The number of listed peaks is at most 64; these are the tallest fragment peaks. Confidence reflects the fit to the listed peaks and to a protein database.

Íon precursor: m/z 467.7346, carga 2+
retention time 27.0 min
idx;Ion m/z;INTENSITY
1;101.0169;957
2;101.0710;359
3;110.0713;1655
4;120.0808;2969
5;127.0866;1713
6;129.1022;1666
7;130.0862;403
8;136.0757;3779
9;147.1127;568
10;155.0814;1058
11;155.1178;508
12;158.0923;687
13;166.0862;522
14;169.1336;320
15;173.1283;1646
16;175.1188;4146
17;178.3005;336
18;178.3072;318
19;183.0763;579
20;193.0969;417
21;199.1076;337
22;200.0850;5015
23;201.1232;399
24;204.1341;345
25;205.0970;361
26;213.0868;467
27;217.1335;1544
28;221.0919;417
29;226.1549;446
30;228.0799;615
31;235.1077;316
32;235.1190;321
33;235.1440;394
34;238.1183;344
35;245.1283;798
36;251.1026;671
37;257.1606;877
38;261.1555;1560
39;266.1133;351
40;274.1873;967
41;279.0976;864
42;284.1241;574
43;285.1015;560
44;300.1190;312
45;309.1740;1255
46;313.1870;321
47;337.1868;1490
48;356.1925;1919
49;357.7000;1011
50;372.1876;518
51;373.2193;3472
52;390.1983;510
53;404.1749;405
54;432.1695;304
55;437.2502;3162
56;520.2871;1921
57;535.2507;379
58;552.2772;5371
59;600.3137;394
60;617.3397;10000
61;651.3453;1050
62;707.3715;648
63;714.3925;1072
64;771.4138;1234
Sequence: [Gln->pyro-Glu]-QATVDYVR (confidence 99%)
Intensity explained: 29%
Cleavages seen: 6 of 7
Residues whose order the peaks leave open: Q1-A2
Interpreted peaks:
- 175.1188: y1
- 274.1873: y2
- 437.2502: y3
- 552.2772: y4
- 651.3453: y5
- 183.0763: b2
- 284.1241: b3
- 158.0923: y1-NH3
- 257.1606: y2-NH3
- 535.2507: y4-NH3
- 266.1133: b3-H2O
- 155.0814: a2
- 101.0710: Imm-Q
- 136.0757: Imm-Y

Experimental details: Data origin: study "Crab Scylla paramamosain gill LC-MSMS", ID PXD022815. Sample source (organism): Scylla paramamosain. Digestion was done with trypsin. Instrument = Orbitrap Fusion Lumos; fragmentation = HCD.